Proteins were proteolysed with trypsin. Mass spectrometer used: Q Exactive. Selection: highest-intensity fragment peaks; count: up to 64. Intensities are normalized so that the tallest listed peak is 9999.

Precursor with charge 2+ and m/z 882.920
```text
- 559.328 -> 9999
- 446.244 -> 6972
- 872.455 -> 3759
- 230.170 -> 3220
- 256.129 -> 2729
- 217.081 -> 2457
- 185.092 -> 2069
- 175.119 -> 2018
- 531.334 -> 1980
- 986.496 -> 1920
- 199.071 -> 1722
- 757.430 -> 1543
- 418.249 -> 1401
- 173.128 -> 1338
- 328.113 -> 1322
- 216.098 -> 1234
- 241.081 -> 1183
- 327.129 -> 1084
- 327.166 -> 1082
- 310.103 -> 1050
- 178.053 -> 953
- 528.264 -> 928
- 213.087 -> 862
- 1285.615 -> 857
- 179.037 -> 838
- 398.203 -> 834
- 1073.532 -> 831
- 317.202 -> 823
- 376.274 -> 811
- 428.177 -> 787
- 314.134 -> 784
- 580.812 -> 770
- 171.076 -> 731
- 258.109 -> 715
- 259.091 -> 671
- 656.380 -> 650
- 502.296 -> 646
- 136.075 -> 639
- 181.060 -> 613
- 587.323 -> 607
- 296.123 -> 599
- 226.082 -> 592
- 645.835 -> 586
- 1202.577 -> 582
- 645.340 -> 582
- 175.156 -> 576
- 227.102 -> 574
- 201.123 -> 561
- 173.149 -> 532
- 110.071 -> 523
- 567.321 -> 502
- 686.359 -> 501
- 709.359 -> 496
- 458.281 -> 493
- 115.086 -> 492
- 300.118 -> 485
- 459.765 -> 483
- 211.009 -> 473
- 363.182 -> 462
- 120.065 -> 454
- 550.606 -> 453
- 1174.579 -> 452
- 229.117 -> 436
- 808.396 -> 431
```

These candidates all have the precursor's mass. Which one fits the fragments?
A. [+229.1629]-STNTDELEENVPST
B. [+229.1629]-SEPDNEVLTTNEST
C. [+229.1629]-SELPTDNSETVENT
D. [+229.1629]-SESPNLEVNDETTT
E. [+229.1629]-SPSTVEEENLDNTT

[+229.1629]-SELPTDNSETVENT, candidate C.

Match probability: 99%
Ions assigned:
* 120.065 = y1
* 173.128 = internal TV-CO
* 201.123 = internal TV
* 216.098 = y2-H2O
* 217.081 = y2-NH3
* 229.117 = internal VE
* 230.170 = tag ion
* 296.123 = internal PTD-H2O
* 314.134 = internal PTD
* 317.202 = b1
* 418.249 = a2
* 428.177 = internal PTDN
* 446.244 = b2
* 531.334 = a3
* 559.328 = b3
* 656.380 = b4
* 757.430 = b5
* 872.455 = b6
* 986.496 = b7
* 1073.532 = b8
* 1174.579 = a9
* 1202.577 = b9
* 1285.615 = b10-H2O